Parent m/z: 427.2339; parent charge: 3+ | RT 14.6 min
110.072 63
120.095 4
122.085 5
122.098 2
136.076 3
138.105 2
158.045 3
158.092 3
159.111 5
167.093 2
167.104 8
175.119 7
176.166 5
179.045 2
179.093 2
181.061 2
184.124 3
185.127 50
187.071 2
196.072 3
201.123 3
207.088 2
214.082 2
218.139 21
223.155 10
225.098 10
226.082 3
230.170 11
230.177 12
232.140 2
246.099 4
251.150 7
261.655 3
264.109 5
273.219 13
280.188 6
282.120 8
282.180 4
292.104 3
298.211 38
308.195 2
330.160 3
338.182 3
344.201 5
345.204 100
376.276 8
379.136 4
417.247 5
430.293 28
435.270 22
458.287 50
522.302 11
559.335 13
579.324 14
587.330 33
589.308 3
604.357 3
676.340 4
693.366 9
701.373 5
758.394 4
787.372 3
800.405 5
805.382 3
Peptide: [TMT6plex]-ELDNLQYR
Reliability: high
Next best: none found
Theoretical neutral mass: 1278.6771 Da
Share of listed intensity explained: 15%
Cleavages seen: 4 of 7
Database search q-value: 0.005
Order taken from the database: E1-D3, L5-Q6
Identified fragments: 136.076 imm. Y; 158.092 y1-NH3; 175.119 y1; 230.170 tag ion; 338.182 y2; 559.335 a3; 579.324 y4; 587.330 b3; 676.340 y5-NH3; 693.366 y5; 701.373 b4

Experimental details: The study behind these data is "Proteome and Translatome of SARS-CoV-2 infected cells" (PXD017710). Sample: Homo sapiens. Proteins were cut into peptides with trypsin. The instrument in this experiment was Q Exactive HF; ions were fragmented by HCD.